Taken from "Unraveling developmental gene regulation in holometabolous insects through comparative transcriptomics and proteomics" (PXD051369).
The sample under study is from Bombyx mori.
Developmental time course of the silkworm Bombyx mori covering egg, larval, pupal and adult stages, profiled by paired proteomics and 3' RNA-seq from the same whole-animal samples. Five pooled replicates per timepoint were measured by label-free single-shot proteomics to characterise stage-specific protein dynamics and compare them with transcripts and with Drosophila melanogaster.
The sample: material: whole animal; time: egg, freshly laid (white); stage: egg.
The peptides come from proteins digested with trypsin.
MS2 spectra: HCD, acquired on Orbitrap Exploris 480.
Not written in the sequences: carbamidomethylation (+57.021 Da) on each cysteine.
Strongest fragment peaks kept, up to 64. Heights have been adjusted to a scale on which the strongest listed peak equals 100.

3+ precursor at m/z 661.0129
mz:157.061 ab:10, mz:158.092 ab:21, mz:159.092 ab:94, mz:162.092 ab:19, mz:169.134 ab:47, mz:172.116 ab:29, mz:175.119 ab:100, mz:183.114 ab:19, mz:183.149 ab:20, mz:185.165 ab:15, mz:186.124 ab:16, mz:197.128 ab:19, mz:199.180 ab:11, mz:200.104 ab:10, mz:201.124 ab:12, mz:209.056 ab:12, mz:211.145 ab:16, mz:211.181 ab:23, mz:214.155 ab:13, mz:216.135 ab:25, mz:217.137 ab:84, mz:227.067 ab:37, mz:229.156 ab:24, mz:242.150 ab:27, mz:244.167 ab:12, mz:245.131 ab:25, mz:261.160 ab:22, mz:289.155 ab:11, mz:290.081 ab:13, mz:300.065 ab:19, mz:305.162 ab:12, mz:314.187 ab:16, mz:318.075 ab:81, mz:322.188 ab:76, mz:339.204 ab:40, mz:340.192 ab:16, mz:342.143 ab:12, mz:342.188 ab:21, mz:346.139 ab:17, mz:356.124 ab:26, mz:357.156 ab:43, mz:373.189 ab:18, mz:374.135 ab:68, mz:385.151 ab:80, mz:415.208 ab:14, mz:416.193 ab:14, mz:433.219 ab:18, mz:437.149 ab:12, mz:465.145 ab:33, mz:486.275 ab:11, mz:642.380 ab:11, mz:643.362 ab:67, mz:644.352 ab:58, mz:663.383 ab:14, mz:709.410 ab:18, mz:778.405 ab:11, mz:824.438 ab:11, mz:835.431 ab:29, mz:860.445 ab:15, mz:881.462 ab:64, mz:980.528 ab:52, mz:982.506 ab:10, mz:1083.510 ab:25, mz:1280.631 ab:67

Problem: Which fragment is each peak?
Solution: 158.092 y1-NH3 | 175.119 y1 | 217.137 a2 | 245.131 b2 | 373.189 b3 | 486.275 b4 | 663.383 y5 | 778.405 y6 | 835.431 y7 | 860.445 y15-NH3^2+ | 982.506 y8 | 1280.631 y11

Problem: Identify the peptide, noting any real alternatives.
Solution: MLQLSKPSNFGDEFVLR
Probability correct: 0.99

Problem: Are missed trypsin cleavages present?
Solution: No, none.

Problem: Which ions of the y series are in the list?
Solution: y1, y5, y6, y7, y8 and y11.

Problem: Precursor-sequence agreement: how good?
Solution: The computed m/z is 661.0119; the error is therefore +1.5 ppm.

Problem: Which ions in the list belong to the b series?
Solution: b2, b3 and b4.